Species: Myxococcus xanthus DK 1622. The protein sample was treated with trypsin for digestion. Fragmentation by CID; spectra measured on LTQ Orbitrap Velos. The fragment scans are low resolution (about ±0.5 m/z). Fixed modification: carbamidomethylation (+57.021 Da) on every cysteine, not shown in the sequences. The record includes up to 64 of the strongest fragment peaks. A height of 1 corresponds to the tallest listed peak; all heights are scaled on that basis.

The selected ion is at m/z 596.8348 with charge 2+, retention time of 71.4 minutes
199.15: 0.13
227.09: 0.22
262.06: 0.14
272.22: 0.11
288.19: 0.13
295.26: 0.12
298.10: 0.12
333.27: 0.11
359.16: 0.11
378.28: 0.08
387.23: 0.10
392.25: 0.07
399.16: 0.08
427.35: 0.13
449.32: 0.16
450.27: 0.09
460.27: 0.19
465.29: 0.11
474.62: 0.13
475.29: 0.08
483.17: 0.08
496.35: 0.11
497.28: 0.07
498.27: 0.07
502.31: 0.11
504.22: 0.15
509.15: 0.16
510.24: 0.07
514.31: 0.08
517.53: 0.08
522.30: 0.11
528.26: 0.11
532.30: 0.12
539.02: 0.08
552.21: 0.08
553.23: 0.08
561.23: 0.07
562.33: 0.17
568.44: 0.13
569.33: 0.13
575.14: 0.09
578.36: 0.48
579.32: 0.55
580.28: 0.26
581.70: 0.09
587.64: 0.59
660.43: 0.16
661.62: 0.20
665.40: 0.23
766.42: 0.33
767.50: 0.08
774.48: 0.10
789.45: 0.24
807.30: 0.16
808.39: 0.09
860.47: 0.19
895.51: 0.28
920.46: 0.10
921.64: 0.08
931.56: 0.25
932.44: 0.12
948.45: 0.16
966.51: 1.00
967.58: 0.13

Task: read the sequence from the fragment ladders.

From precursor m/z 596.8348 and charge 2+, the neutral mass comes to 1191.655 Da.

y series read C-terminus first; origin at water plus a proton (19.018):
y2 288.19: +269.17 = perhaps L/I + R (order unknown)
y3 387.23: +99.04 = V
y4 502.31: +115.08 = D
y5 665.40: +163.09 = Y
y6 766.42: +101.02 = T
y7 895.51: +129.09 = E
y8 966.51: +71.00 = A
From: last y ion; to: whole peptide (MH+); difference: 226.15 = perhaps E + P, or L/I + L/I (order unknown)

b ladder, starting at 1.007 for a proton, read from the N-terminus:
b2 227.09: +226.08 = perhaps E + P, or L/I + L/I (order unknown)
b3 298.10: +71.01 = A
b4 427.35: +129.25 = E
b5 528.26: +100.91 = T

These steps get as far as [gap 226.08]AETYDV[gap 269.17], leaving the gaps open.

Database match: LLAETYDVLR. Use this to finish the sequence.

LL weighs 226.168, for the gap of 226.08.
LR weighs 269.185, for the gap of 269.17.
The peptide's calculated mass is 1191.650 Da.

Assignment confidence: 0.99
Annotated peaks:
mz,ion
966.51,y8
587.64,prec-H2O++
766.42,y6
895.51,y7
665.40,y5
227.09,b2
948.45,y8-H2O
288.19,y2
427.35,b4
199.15,a2
967.58,y8 iso1
298.10,b3
333.27,y5++
502.31,y4
528.26,b5
387.23,y3
767.50,y6 iso1
399.16,a4